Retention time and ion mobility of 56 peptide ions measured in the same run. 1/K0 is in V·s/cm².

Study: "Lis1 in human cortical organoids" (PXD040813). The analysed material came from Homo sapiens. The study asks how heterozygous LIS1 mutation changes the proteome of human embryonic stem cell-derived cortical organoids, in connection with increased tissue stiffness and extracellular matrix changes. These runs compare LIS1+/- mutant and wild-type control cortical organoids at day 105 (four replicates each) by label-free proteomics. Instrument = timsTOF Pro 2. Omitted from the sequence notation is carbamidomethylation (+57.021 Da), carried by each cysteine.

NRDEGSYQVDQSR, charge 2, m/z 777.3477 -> 1/K0 0.942, RT 8.2 min
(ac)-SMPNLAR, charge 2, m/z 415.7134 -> 1/K0 0.740, RT 13.3 min
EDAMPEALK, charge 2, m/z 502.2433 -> 1/K0 0.795, RT 26.9 min
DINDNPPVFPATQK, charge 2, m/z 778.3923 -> 1/K0 0.974, RT 44.9 min
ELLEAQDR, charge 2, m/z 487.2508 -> 1/K0 0.793, RT 17.5 min
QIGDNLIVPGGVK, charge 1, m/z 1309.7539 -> 1/K0 1.536, RT 49.6 min
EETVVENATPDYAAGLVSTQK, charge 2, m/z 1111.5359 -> 1/K0 1.167, RT 53.7 min
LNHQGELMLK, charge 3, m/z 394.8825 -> 1/K0 0.719, RT 19.9 min
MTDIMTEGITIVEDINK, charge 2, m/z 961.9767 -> 1/K0 1.084, RT 87.8 min
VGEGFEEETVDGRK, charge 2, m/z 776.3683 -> 1/K0 0.974, RT 23.6 min
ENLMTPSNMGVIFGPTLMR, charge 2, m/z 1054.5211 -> 1/K0 1.211, RT 81.9 min
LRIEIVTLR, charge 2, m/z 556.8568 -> 1/K0 0.866, RT 51.9 min
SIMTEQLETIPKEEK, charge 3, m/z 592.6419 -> 1/K0 0.852, RT 42.7 min
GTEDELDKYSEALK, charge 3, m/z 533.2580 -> 1/K0 0.791, RT 42.5 min
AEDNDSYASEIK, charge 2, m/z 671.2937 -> 1/K0 0.900, RT 21.3 min
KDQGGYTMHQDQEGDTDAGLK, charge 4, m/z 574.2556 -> 1/K0 0.817, RT 18.4 min
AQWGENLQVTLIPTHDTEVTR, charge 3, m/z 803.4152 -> 1/K0 0.918, RT 60.4 min
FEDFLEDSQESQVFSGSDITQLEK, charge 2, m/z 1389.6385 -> 1/K0 1.340, RT 76.1 min
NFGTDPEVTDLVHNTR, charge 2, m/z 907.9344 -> 1/K0 1.120, RT 46.1 min
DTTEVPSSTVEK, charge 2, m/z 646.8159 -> 1/K0 0.887, RT 19.5 min
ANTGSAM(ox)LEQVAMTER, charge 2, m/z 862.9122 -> 1/K0 1.028, RT 37.9 min
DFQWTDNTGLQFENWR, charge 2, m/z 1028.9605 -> 1/K0 1.111, RT 75.3 min
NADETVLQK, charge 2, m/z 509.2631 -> 1/K0 0.811, RT 12.8 min
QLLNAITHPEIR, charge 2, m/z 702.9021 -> 1/K0 0.996, RT 44.6 min
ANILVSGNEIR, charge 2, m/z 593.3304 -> 1/K0 0.886, RT 36.2 min
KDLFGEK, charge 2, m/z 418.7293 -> 1/K0 0.747, RT 10.3 min
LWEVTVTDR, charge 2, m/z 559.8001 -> 1/K0 0.876, RT 44.8 min
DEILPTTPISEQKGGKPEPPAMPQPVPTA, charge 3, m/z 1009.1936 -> 1/K0 1.007, RT 60.0 min
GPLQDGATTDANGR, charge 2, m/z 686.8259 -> 1/K0 0.923, RT 14.8 min
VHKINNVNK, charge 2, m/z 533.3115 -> 1/K0 0.811, RT 0.1 min
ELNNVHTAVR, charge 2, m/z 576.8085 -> 1/K0 0.876, RT 10.3 min
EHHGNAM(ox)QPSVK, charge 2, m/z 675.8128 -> 1/K0 0.890, RT 2.8 min
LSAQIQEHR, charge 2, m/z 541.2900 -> 1/K0 0.849, RT 9.5 min
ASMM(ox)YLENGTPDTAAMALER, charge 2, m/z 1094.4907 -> 1/K0 1.185, RT 55.8 min
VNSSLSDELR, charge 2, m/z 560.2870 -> 1/K0 0.849, RT 26.8 min
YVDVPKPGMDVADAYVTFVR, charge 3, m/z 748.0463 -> 1/K0 0.923, RT 68.9 min
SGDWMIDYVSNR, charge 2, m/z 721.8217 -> 1/K0 0.940, RT 57.4 min
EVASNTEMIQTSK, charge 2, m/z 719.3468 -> 1/K0 0.942, RT 21.6 min
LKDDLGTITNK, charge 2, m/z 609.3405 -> 1/K0 0.896, RT 22.6 min
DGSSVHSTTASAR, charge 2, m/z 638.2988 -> 1/K0 0.878, RT 2.7 min
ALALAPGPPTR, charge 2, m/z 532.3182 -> 1/K0 0.839, RT 34.3 min
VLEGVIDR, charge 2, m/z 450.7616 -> 1/K0 0.766, RT 31.8 min
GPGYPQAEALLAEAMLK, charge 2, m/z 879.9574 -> 1/K0 1.082, RT 77.5 min
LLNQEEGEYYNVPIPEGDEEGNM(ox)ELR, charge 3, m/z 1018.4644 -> 1/K0 0.999, RT 60.8 min
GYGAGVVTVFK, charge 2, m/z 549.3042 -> 1/K0 0.844, RT 46.2 min
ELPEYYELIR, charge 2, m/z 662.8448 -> 1/K0 0.916, RT 60.2 min
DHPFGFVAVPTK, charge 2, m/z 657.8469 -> 1/K0 0.919, RT 48.6 min
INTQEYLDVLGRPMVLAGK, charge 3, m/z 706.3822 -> 1/K0 0.859, RT 69.2 min
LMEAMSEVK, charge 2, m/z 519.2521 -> 1/K0 0.818, RT 30.3 min
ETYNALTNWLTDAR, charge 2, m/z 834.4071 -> 1/K0 1.064, RT 68.6 min
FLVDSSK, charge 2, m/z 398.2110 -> 1/K0 0.713, RT 20.5 min
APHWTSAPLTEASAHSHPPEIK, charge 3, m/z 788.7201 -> 1/K0 0.994, RT 42.3 min
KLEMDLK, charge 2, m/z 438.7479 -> 1/K0 0.780, RT 18.3 min
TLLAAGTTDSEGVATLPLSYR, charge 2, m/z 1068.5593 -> 1/K0 1.186, RT 65.4 min
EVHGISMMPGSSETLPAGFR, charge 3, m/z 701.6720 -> 1/K0 0.870, RT 57.0 min
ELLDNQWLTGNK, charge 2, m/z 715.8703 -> 1/K0 0.974, RT 56.1 min